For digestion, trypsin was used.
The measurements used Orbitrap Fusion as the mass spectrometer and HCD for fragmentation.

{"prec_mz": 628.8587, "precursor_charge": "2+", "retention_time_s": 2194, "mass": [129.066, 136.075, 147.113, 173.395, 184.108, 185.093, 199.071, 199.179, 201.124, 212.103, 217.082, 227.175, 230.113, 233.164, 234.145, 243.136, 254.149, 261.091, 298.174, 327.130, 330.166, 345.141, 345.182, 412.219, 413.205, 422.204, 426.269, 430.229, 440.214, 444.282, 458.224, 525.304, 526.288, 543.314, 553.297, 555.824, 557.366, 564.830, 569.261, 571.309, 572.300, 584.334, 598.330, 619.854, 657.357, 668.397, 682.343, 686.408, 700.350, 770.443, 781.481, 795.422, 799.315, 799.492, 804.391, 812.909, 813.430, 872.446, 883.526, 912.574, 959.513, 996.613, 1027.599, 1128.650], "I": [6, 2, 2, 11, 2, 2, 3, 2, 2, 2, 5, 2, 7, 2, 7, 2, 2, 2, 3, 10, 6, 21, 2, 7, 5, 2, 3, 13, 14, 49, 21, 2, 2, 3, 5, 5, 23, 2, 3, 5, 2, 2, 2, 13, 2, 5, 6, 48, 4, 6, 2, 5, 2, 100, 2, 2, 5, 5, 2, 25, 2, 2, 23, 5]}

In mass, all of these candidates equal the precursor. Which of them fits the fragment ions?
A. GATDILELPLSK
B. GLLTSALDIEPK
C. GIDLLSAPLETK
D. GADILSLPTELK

Candidate A: GATDILELPLSK. Per candidate, the matched b and y ions number 17 for A, 2 for B, 1 for C and 4 for D.

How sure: confident, 99%
What each peak is:
- 129.066: b2
- 147.113: y1
- 199.071: TD-H2O internal
- 199.179: IL-CO internal
- 201.124: LS internal
- 212.103: b3-H2O
- 217.082: TD internal
- 227.175: IL internal
- 230.113: b3
- 234.145: y2
- 243.136: LE internal
- 298.174: PLS internal
- 327.130: b4-H2O
- 330.166: TDI internal
- 345.141: b4
- 426.269: y4-H2O
- 430.229: a5
- 440.214: b5-H2O
- 444.282: y4
- 458.224: b5
- 543.314: a6
- 553.297: b6-H2O
- 555.824: y10-H2O 2+
- 557.366: y5
- 564.830: y10 2+
- 571.309: b6
- 619.854: prec-H2O 2+
- 668.397: y6-H2O
- 682.343: b7-H2O
- 686.408: y6
- 700.350: b7
- 781.481: y7-H2O
- 795.422: b8-H2O
- 799.492: y7
- 813.430: b8
- 912.574: y8
- 1027.599: y9
- 1128.650: y10
Likely co-fragmented peptide: EMLILLQDGPK, 2+, precursor 628.85. Ions: b2 261.091, y6 657.357, y7 770.443, y8 883.526, y9 996.613